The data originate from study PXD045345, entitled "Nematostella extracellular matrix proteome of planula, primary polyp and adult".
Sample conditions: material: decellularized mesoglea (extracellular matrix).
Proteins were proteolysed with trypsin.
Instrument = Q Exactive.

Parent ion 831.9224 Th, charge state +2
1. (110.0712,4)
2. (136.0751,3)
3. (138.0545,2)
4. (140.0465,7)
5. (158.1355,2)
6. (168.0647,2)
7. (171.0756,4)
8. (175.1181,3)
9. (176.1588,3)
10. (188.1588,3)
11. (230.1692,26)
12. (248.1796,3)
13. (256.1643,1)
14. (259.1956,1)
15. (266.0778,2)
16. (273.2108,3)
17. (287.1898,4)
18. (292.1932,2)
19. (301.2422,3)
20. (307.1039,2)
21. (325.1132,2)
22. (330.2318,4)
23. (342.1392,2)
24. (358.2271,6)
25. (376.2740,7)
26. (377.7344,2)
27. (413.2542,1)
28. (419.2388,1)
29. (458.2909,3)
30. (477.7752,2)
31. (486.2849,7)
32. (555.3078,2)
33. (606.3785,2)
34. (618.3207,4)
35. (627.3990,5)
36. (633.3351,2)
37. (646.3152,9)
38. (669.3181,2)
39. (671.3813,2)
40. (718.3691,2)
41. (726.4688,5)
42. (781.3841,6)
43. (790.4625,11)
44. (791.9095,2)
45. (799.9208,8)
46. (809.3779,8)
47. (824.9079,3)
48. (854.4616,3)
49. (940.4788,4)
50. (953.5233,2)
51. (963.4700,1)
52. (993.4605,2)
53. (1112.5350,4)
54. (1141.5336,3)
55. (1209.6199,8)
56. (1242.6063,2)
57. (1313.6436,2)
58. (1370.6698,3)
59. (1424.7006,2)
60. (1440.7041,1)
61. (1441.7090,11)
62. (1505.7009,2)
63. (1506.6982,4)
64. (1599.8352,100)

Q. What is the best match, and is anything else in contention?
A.
1. [TMT6plex]-GAQC[Carbamidomethyl]YPSFM[Oxidation]K[TMT6plex] (prob. 99%)

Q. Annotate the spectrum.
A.
- y1, 376.2740
- y5, 854.4616
- b1, 287.1898
- b2, 358.2271
- b3, 486.2849
- b4, 646.3152
- b5, 809.3779
- b7, 993.4605
- y3-64, 606.3785
- y5-64, 790.4625
- y6-64, 953.5233
- a1, 259.1956
- a2, 330.2318
- a3, 458.2909
- a4, 618.3207
- a5, 781.3841
- parent-64^2, 799.9208
- Imm-Y, 136.0751
- intact tag, 230.1692